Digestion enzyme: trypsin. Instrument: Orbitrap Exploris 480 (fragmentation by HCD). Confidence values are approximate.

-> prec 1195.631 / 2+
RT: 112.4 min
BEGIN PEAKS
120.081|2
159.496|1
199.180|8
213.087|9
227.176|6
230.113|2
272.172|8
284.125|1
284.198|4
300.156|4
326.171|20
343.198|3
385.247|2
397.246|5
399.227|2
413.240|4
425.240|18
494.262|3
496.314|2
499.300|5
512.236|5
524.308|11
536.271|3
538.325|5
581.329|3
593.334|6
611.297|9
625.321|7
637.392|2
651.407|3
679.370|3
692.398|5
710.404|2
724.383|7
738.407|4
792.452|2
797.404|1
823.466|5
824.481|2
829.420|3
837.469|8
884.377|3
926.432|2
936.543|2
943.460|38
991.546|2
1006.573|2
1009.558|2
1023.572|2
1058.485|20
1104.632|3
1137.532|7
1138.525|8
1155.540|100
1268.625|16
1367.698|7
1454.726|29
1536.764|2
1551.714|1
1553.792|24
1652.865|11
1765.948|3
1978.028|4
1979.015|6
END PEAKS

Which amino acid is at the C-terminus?
Arginine, i.e. R.

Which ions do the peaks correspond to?
199.18: a2
213.09: int. PD
227.18: b2
272.17: y2
284.13: int. GEP
284.20: b3
300.16: int. IGE
326.17: int. PDL
385.25: a4
397.25: int. SVIP
413.24: b4
425.24: int. PDLV
499.30: y4
524.31: int. PDLVV
625.32: b6
738.41: b7
829.42: y7
837.47: b8
926.43: y8-NH3
936.54: b9
943.46: y8
1023.57: b10
1058.49: y9
1104.63: b11-H2O
1137.53: y10-H2O
1138.53: y10-NH3
1155.54: y10
1268.63: y11
1367.70: y12
1454.73: y13
1536.76: y14-NH3
1553.79: y14
1652.87: y15
1765.95: y16
1978.03: y18
1979.02: y18 iso1

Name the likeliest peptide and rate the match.
LIGEPDLVVSVIPN(deam)NSNENIPR, probability 0.98

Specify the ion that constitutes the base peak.
m/z 1155.540 = y10; the last 10 residues (PNNSNENIPR), charge 1+.

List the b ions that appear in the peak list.
b2, b3, b4, b6, b7, b8, b9 and b10.

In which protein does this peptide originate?
RecQ-mediated genome instability protein 1 (RMI1, Q9H9A7), residues 210 to 231.

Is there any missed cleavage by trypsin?
No missed cleavages.